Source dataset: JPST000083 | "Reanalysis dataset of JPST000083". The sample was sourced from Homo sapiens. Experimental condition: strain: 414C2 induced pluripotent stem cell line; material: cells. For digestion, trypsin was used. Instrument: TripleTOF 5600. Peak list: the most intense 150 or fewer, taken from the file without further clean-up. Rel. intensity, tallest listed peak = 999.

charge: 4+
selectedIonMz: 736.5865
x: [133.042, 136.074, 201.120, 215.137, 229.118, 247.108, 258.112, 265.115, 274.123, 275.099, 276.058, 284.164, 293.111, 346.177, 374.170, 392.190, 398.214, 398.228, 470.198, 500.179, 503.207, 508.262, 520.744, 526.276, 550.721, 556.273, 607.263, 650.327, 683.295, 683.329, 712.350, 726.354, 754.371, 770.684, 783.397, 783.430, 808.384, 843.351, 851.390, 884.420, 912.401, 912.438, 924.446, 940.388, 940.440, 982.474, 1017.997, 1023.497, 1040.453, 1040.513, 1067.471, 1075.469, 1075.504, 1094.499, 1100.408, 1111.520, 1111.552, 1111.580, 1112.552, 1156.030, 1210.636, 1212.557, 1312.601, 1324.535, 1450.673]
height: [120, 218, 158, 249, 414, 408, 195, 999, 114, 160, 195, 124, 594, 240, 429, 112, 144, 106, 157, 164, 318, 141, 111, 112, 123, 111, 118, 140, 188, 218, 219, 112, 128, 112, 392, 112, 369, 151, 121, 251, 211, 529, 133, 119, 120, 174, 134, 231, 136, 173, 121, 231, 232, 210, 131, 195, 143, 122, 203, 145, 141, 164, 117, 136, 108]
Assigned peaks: y3 +NHK (398.214), y4 +Q (526.276), y5 +W (712.350), y6 +A (783.397), y7 +E (912.438), y8 +Q (1040.513), y8 2+ (520.744), y9 +A (1111.520), y9 2+ (556.273), y17 2+ (982.474), y18 2+ +A (1017.997), y19 2+ +D (1075.504), y20 3+ +C[+57.0215] (770.684), y21 3+ +L (808.384), y22 3+ +E (851.390), y23 3+ +V (884.420), b2 +EY (293.111), y4-H2O (508.262), y9-NH3 (1094.499), y12-NH3 (1450.673), b2-H2O (275.099), b3-H2O (374.170), b4-H2O (503.207), a2 (265.115), VE internal (229.118), LC[+57.0215] internal (274.123), imm. C(cam) (133.042), imm. Y (136.074)
ID: EYVELC[+57.0215]DAAGRPDQEVAQEAWQNHK [99%]
Theoretical neutral mass: 2942.3253 Da
Bonds covered: 14 of 24
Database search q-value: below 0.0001
Protein: Ubiquitin carboxyl-terminal hydrolase 11 (USP11, P51784)
Residues: 423-447
Precursor neutral mass: 2942.317 Da
Residues whose order the peaks leave open: E1-Y2, A9-V16, N23-K25